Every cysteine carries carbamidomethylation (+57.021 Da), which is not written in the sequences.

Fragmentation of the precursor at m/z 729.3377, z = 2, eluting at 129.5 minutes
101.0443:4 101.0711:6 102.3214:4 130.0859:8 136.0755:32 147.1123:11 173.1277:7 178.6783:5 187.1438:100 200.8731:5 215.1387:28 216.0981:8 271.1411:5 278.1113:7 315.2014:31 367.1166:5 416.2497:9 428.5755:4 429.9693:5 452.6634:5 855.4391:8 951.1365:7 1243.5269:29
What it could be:
1. TIYNENCFTPAK, probability 0.90
Modified residues: only the fixed ones; Molecular formula: C64H96N16O21S; Calculated monoisotopic mass: 1456.6657 Da; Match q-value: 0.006; Protein match: Uncharacterized protein (TRIADDRAFT_19638, B3RK70); Neutral mass: 1456.661 Da; Residues the ladder does not order: T1-I2, Y3-F8, P10-A11
Explained peaks: {"y1-NH3+": 130.0859, "imm. Y": 136.0755, "y1+": 147.1123, "a2+": 187.1438, "b2+": 215.1387, "internal YN": 278.1113, "y3+": 315.2014, "y4+": 416.2497, "y10+": 1243.5269}

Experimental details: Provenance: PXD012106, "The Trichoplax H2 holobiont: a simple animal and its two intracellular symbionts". Material from Trichoplax sp. H2 was analysed. Sample conditions: material: whole animals. The enzyme used for digestion was trypsin. MS/MS on Q Exactive, fragmentation by HCD.